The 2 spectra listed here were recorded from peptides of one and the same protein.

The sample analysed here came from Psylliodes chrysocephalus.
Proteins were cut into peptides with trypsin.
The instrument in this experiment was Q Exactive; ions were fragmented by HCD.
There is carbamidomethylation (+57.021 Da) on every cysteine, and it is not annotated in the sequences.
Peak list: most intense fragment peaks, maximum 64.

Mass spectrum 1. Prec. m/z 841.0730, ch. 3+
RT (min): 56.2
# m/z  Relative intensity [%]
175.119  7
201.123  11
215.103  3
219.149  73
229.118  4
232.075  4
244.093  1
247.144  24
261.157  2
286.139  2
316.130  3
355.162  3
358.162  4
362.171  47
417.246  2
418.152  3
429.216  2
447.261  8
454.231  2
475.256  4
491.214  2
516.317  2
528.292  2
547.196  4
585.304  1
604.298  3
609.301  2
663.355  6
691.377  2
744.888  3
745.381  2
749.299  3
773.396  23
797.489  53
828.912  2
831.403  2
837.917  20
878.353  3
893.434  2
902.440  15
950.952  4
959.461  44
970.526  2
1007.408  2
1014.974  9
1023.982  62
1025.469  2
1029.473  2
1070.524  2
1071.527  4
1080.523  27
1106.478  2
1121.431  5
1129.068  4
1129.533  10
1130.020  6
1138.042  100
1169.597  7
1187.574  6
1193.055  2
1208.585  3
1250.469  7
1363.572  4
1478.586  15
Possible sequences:
1) FVDIENEEGYRPCDPALVLER: 99%
Annotation: 175.119 (y1), 417.246 (y3), 516.317 (y4), 797.489 (y7), 1169.597 (y10), 585.304 (y10++), 663.355 (y11++), 744.888 (y12++), 773.396 (y13++), 837.917 (y14++), 902.440 (y15++), 959.461 (y16++), 1023.982 (y17++), 1080.523 (y18++), 1138.042 (y19++), 1187.574 (y20++), 247.144 (b2), 362.171 (b3), 475.256 (b4), 604.298 (b5), 828.912 (y14-H2O++), 893.434 (y15-H2O++), 950.952 (y16-NH3++), 1014.974 (y17-H2O++), 1071.527 (y18-H2O++), 1129.533 (y19-NH3++), 219.149 (a2), 447.261 (a4), 201.123 (int. DI-CO), 215.103 (int. VD), 229.118 (int. DI), 244.093 (int. EN), 358.162 (int. DIE)

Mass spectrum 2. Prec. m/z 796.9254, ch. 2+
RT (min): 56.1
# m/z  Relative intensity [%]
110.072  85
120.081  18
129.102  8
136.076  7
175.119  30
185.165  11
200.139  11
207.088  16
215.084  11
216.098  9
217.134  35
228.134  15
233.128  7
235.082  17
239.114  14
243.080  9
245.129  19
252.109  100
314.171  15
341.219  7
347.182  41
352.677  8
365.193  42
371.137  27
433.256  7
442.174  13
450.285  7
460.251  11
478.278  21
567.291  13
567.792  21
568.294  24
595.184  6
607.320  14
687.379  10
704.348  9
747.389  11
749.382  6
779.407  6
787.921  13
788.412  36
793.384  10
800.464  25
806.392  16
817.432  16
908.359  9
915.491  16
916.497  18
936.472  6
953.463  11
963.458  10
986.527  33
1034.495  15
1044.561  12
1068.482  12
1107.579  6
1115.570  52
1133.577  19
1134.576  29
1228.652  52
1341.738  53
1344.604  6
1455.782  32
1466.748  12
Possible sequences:
1) HNLLEADINILGDR: 99%
Annotation: 175.119 (y1), 460.251 (y4), 687.379 (y6), 800.464 (y7), 915.491 (y8), 986.527 (y9), 1115.570 (y10), 1228.652 (y11), 1341.738 (y12), 1455.782 (y13), 252.109 (b2), 365.193 (b3), 478.278 (b4), 607.320 (b5), 793.384 (b7), 235.082 (b2-NH3), 347.182 (b3-H2O), 450.285 (a4), 787.921 (p-H2O++), 788.412 (p-NH3++), 200.139 (int. NL-CO), 228.134 (int. NL), 314.171 (int. LEA), 341.219 (int. NLL), 110.072 (immonium H), 916.497 (y8 M+1)

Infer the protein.
Spectrin beta chain (PSYICH_LOCUS1264, A0A9P0CIG6).